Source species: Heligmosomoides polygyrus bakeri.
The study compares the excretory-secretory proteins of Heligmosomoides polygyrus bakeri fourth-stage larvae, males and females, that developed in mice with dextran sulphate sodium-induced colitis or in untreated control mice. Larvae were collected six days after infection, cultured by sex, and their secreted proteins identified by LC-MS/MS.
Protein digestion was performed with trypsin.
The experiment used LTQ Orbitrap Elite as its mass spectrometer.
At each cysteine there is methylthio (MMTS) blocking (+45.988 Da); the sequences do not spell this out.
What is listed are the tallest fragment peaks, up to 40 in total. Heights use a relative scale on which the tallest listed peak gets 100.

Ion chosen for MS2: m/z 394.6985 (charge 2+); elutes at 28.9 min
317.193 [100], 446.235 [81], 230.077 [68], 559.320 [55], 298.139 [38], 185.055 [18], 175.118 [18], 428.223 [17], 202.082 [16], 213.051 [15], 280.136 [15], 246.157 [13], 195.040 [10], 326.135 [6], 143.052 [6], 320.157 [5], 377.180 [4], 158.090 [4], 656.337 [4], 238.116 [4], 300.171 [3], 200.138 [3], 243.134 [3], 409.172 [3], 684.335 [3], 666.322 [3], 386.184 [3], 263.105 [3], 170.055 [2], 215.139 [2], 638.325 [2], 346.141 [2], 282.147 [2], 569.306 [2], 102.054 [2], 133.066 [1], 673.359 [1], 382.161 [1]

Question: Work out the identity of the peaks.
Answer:
ion	m/z
y1 +R	175.118
y2 +A	246.157
y3 +A	317.193
y4 +E	446.235
y5 +L	559.320
y6 +N	673.359
b2 +DN	230.077
y1-NH3	158.090
y4-H2O	428.223
y6-NH3	656.337
b2-NH3	213.051
b3-NH3	326.135
a2	202.082
p-NH3^2	386.184
internal-LE-CO	215.139
internal-LE	243.134
Imm-E	102.054

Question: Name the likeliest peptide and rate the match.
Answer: DNLEAAR
Reliability: firm

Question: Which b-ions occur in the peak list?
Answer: b2.

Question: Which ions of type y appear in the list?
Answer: y1, y2, y3, y4, y5 and y6.